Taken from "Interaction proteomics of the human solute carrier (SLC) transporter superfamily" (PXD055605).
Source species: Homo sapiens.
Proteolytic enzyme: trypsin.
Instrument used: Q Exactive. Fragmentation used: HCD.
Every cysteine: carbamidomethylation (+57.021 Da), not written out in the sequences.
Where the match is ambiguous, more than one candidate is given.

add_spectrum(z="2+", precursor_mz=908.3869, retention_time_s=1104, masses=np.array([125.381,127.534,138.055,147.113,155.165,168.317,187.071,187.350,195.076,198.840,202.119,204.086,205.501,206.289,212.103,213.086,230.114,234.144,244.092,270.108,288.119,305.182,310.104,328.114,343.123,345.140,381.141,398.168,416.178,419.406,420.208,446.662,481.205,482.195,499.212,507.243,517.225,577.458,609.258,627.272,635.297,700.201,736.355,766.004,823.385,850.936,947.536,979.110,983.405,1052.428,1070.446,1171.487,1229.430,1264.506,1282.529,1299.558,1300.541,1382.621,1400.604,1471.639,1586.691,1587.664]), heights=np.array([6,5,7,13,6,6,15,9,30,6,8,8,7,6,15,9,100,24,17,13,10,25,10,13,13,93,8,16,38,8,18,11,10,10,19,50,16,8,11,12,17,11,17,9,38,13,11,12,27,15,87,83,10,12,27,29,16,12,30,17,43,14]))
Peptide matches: {"TQDATQTSCSTQSDASK": "99%"}
Modified residues: only the fixed ones
Elemental formula: C68H114N22O34S
Calculated mass: 1814.7589 Da
Precursor error: +0.2 ppm
Share of listed intensity explained: 72%
Protein match: Prostaglandin E2 receptor EP2 subtype (PTGER2, P43116)
Position in protein: 338-354
Measured neutral mass: 1814.759 Da
Identified fragments: 147.113 [y1+] | 234.144 [y2+] | 305.182 [y3+] | 420.208 [y4+] | 507.243 [y5+] | 635.297 [y6+] | 736.355 [y7+] | 823.385 [y8+] | 983.405 [y9+] | 1070.446 [y10+] | 1171.487 [y11+] | 1299.558 [y12+] | 1400.604 [y13+] | 1471.639 [y14+] | 230.114 [b2+] | 345.140 [b3+] | 416.178 [b4+] | 517.225 [b5+] | 1052.428 [y10-H2O+] | 1282.529 [y12-NH3+] | 212.103 [b2-H2O+] | 213.086 [b2-NH3+] | 328.114 [b3-NH3+] | 398.168 [b4-H2O+] | 499.212 [b5-H2O+] | 627.272 [b6-H2O+] | 202.119 [a2+] | 187.071 [int. DA] | 244.092 [int. QD] | 270.108 [int. DAT-H2O] | 288.119 [int. DAT]